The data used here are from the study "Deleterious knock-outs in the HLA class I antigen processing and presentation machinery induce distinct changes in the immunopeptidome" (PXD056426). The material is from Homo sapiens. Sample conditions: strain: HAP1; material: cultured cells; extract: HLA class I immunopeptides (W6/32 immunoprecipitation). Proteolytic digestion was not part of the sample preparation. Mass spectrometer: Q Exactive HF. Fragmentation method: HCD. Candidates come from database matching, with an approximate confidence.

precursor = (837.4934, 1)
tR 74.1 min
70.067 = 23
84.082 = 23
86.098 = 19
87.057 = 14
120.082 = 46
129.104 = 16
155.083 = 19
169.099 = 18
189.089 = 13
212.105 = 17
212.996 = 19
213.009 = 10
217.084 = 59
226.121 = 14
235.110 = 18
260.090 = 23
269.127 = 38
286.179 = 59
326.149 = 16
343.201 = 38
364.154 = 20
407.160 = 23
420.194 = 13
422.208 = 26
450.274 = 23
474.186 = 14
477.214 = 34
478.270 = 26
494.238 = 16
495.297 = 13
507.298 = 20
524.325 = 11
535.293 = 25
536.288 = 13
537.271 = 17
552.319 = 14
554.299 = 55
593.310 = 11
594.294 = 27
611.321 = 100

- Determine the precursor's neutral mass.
  836.486 Da [(m/z − 1.00728) × 1].

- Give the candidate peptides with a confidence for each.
  LLGPNGPAV (prob. 0.99)

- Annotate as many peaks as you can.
  y3 at 286.179, y4 at 343.201, y6 at 554.299, y7 at 611.321, b5 at 495.297, b6 at 552.319, y6-NH3 at 537.271, y7-NH3 at 594.294, b5-NH3 at 478.270, b6-NH3 at 535.293, a6 at 524.325, internal GP at 155.083, internal PA at 169.099, internal PN at 212.105, internal GPA at 226.121, internal GPN at 269.127, internal GPNG at 326.149, immonium P at 70.067, immonium L/I at 86.098, immonium N at 87.057, b6-NH3 13C at 536.288

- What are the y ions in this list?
  y3, y4, y6 and y7.

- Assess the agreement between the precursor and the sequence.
  The mass error is +12.6 ppm, as the calculated m/z is 837.4829.

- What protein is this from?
  Cytoplasmic dynein 1 light intermediate chain 2 (DYNC1LI2, O43237), residues 11 to 19.